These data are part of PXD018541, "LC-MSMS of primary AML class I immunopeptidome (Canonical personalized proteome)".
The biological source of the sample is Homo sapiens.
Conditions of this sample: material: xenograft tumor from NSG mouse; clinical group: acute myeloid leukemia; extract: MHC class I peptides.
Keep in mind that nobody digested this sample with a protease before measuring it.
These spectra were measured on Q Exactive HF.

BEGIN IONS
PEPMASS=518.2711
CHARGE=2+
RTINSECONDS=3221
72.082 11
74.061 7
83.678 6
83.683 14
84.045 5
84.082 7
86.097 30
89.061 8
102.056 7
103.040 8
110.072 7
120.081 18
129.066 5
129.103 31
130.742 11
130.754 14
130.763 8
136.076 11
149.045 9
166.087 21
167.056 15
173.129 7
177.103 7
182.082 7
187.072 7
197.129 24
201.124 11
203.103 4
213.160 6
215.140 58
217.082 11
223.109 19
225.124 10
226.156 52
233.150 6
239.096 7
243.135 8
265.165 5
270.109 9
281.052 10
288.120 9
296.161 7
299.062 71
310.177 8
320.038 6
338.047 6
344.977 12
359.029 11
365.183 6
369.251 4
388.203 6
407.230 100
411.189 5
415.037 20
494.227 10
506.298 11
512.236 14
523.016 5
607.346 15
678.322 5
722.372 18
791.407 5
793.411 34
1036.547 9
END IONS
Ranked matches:
* EIADTVPKY (99%)
Modifications: none; Elemental formula: C47H74N10O16; Calculated monoisotopic mass: 1034.5284 Da; Precursor mass error: -0.8 ppm; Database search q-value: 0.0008
Assignments: 72.082 is imm(V), 74.061 is imm(T), 84.045 is imm(E-H2O), 84.082 is imm(K-NH3), 86.097 is imm(L/I), 102.056 is a1, 136.076 is imm(Y), 182.082 is y1, 215.140 is a2, 225.124 is b2-H2O, 243.135 is b2, 270.109 is int ADT-H2O, 288.120 is int ADT, 296.161 is b3-H2O, 310.177 is y2, 388.203 is y7-H2O++, 407.230 is y3, 411.189 is b4-H2O, 506.298 is y4, 512.236 is b5-H2O, 607.346 is y5, 722.372 is y6, 793.411 is y7